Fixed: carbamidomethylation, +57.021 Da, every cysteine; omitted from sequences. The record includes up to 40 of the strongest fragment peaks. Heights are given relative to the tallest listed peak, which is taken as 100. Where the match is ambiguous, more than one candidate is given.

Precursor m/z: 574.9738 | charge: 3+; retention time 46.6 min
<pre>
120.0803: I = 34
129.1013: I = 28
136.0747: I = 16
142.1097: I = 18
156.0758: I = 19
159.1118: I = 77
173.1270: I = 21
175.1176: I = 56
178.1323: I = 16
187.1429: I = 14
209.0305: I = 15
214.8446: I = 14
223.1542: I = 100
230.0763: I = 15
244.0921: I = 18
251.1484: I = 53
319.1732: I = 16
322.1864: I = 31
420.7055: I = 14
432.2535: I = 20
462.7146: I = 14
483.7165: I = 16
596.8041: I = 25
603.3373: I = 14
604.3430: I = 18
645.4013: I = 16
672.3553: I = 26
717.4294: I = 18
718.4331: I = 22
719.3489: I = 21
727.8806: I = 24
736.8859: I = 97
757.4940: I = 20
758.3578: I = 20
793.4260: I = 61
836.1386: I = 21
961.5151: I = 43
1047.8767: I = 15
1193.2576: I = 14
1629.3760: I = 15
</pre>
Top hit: HIEAERDDLLVIGSR
Reliability: 99%
Calculated monoisotopic mass: 1721.9060 Da | Intensity explained: 48% | Bond coverage: 8 of 14 | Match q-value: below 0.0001 | Order taken from the database: A4-D8, G13-S14
Ion assignments:
- y(1), 175.12
- a(2), 223.15
- b(2), 251.15
- y(3), 319.17
- y(4), 432.25
- b(8)(2+), 483.72
- b(10)(2+), 596.80
- y(12)(2+), 672.36
- b(6)-NH3, 719.35
- y(13)-H2O(2+), 727.88
- y(13)(2+), 736.89
- y(7), 757.49
- y(14)(2+), 793.43

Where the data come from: Taxon: Nitrospira moscoviensis. The sample: run type: fraction series; strain: M-1; genome: NZ_CP011801.1; material: cells; medium: NOB mineral salts medium with nitrite; setting: membrane bioreactor, steady state; extract: soluble protein fraction, high pH reversed-phase fractionated; fraction: high pH fraction 8. Digestion enzyme: trypsin. The measurements were made on Q Exactive.